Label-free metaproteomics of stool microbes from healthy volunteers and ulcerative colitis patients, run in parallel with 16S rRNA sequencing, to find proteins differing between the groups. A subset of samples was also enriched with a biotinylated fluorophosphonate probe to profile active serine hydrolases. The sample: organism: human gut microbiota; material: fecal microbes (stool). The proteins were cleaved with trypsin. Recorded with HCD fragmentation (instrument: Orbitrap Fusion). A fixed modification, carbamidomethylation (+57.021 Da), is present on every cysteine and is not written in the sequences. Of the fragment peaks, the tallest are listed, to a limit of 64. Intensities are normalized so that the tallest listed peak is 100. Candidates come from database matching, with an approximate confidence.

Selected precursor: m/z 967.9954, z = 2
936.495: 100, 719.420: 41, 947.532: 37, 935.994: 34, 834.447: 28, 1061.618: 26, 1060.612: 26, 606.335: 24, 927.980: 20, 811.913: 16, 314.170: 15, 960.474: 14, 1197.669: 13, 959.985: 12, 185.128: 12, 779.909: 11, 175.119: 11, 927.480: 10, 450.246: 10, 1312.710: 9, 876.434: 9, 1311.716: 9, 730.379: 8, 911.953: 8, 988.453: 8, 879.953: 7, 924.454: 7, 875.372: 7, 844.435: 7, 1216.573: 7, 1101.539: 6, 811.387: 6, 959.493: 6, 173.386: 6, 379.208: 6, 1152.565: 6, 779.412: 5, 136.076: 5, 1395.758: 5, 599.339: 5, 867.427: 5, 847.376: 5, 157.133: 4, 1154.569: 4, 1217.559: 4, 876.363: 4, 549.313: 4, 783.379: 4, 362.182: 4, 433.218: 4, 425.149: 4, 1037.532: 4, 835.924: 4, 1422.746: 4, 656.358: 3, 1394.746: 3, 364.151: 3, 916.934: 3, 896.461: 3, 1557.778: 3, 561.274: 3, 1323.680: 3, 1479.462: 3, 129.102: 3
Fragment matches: 136.076: imm. Y | 157.133: a2 | 175.119: y1 | 185.128: b2 | 314.170: b3 | 362.182: y3-NH3 | 364.151: internal AEY | 379.208: y3 | 425.149: internal YM[Oxidation]N | 433.218: y4-NH3 | 450.246: y4 | 549.313: y5 | 599.339: y11 2+ | 606.335: y6 | 656.358: y12 2+ | 719.420: y7 | 834.447: y8 | 847.376: a7 | 875.372: b7 | 924.454: b8-CH4SO | 935.994: precursor-CH4SO 2+ | 947.532: y9 | 988.453: b8 | 1060.612: y10 | 1061.618: y10 isotope | 1101.539: b9 | 1152.565: b10-CH4SO | 1197.669: y11 | 1216.573: b10 | 1311.716: y12 | 1312.710: y12 isotope | 1394.746: y13-CH4SO | 1395.758: y13-CH4SO isotope
Proposed peptides:
1. IAEYM[Oxidation]NHLIDIGVAGFR (confidence 99%)
Calculated monoisotopic mass: 1933.9720 Da | Error: +2.2 ppm | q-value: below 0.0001